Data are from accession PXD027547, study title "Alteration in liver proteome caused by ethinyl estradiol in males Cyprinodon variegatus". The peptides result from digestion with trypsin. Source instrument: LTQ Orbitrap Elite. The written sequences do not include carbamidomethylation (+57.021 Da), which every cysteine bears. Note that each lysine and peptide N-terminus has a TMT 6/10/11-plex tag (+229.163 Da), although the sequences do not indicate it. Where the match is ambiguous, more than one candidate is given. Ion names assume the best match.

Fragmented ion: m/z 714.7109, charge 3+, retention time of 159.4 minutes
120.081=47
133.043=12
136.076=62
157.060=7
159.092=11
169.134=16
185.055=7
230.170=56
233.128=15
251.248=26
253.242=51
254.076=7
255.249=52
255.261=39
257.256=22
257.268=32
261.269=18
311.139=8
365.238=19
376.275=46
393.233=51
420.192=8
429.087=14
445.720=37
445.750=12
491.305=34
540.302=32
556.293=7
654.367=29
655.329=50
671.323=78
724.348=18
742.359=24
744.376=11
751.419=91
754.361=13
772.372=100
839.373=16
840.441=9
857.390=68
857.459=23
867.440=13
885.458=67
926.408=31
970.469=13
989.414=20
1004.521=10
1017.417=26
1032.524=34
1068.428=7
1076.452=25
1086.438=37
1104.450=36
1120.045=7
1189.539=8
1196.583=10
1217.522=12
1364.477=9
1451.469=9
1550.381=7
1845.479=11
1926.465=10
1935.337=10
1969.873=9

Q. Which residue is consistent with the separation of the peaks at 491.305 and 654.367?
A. A difference of 163.062 is observed; it matches tyrosine (Y), residue mass 163.063.

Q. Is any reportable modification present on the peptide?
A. No modification to report.

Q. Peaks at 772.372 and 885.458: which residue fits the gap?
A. The residue matching the gap of 113.086 is leucine or isoleucine (L/I), residue mass 113.084.

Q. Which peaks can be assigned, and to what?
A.
120.081 → imm. F
136.076 → imm. Y
230.170 → cleaved tag
311.139 → internal-FY
365.238 → a1+
376.275 → y1+
393.233 → b1+
491.305 → y2+
556.293 → b2+
654.367 → y3+
671.323 → b3+
744.376 → a4+
751.419 → y4+
754.361 → b4-H2O+
772.372 → b4+
857.459 → a5+
867.440 → b5-H2O+
885.458 → b5+
1032.524 → b6+

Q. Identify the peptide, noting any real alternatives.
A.
1) YYDTIFYPVPYDK: high

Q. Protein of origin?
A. glucuronosyltransferase (A0A3Q2GNB6), residues 102 to 114 (not unique: other genes encoding it, 8).